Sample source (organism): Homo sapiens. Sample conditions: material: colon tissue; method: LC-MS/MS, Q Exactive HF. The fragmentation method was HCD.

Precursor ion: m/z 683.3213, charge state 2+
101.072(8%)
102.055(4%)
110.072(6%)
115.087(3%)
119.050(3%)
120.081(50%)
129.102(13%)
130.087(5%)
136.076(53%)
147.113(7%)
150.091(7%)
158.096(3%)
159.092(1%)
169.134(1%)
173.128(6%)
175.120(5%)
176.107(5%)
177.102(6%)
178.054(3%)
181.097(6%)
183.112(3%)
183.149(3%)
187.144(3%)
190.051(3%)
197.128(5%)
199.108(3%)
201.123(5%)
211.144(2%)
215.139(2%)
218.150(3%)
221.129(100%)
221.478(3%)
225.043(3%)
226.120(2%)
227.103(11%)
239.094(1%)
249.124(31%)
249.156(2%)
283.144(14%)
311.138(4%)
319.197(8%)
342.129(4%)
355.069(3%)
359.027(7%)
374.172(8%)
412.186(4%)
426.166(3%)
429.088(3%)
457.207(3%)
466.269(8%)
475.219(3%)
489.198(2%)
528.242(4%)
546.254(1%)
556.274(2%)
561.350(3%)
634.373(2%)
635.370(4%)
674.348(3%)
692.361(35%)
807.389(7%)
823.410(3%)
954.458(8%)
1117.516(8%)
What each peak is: 147.113 y1+ +K, 218.150 y2+ +A, 319.197 y3+ +T, 466.269 y4+ +F, 692.361 y6+ +PE, 807.389 y7+ +D, 954.458 y8+ +F, 1117.516 y9+ +Y, 249.124 b2+ +TF, 412.186 b3+ +Y, 129.102 y1-H2O+, 130.087 y1-NH3+, 201.123 y2-NH3+, 674.348 y6-H2O+, 221.129 a2+, 199.108 int. PE-CO, 227.103 int. PE, 283.144 int. FY-CO, 311.138 int. FY, 342.129 int. DPE, 374.172 int. PEF, 426.166 int. YFD, 475.219 int. PEFT, 489.198 int. FDPE, 546.254 int. PEFTA, 102.055 E immonium, 120.081 F immonium, 136.076 Y immonium
ID: TFYFDPEFTAK
Probability correct: 99%
Also possible: none
Chemical formula: C67H88N12O19; Calculated mass: 1364.6289 Da; Mass error: -0.6 ppm; Explained intensity: 76%; Bonds covered: 8 of 10; Order not shown by the fragments: T1-F2, P6-E7